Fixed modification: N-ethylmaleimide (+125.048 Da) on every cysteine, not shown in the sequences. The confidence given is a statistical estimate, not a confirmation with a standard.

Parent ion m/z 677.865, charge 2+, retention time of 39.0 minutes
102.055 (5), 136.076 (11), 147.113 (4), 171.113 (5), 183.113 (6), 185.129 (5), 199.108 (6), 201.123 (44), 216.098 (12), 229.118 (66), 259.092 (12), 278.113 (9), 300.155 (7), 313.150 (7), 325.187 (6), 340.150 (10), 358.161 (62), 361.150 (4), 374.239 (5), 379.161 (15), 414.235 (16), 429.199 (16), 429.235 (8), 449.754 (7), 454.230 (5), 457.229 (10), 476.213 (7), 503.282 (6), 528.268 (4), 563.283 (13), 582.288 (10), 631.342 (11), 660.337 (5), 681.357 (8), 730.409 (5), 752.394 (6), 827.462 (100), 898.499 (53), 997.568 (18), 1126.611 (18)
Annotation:
  147.113 y1
  374.239 y3
  503.282 y4
  631.342 y5
  730.409 y6
  827.462 y7
  414.235 y7++
  898.499 y8
  449.754 y8++
  997.568 y9
  1126.611 y10
  229.118 b2
  358.161 b3
  457.229 b4
  528.268 b5
  340.150 b3-H2O
  201.123 a2
  429.235 a4
  171.113 internal VA
  259.092 internal EE
  300.155 internal EVA
  325.187 internal PVQ
  429.199 internal EEVA
  454.230 internal PVQE
  582.288 internal PVQEQ
  681.357 internal PVQEQV
  102.055 imm E
Call: VEEVAPVQEQVK - 0.99
Modified residues: none | Chemical formula: C59H99N15O21 | Matched intensity: 83% | Cleavages seen: 9 of 11 | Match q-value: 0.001 | Protein's organism: Caenorhabditis elegans | Observed mass: 1353.715 Da | Order taken from the database: V1-E2, Q10-V11

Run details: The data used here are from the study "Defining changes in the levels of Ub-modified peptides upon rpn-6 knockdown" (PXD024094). Sample from Caenorhabditis elegans. The sample: material: whole worms; genotype: wild type; time: day 5 of adulthood; extract: diGly (K-ε-GG) peptide enrichment; treatment: vector RNAi (control). Digestion was done with trypsin. These are HCD spectra acquired on Q Exactive HF.